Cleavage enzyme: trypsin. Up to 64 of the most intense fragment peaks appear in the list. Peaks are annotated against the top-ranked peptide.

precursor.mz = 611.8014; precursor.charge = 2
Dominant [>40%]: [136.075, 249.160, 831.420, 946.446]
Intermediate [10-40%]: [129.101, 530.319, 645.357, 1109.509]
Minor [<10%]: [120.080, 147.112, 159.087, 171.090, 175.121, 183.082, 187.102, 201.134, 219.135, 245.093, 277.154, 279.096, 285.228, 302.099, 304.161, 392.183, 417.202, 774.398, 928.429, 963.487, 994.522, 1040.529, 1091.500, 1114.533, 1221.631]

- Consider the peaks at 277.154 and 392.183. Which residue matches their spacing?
  Gap 115.029: aspartate (D), residue mass 115.027.

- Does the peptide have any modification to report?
  The answer is no.

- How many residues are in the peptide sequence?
  10 residues.

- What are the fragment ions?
  * 175.121 = y1 +R
* 304.161 = y2 +E
* 645.357 = y5 +DII
* 774.398 = y6 +E
* 831.420 = y7 +G
* 946.446 = y8 +D
* 1109.509 = y9 +Y
* 277.154 = b2 +LY
* 392.183 = b3 +D
* 928.429 = y8-H2O
* 1091.500 = y9-H2O
* 249.160 = a2
* 279.096 = YD internal
* 302.099 = DGE internal
* 136.075 = Imm-Y

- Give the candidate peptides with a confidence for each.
  LYDGEDIIER
Conf.: 99%

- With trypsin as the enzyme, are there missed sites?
  None present.

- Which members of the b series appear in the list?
  b2 and b3.

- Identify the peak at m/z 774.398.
  Assignment for m/z 774.398: y6, i.e. the last 6 residues (EDIIER), charge 1+.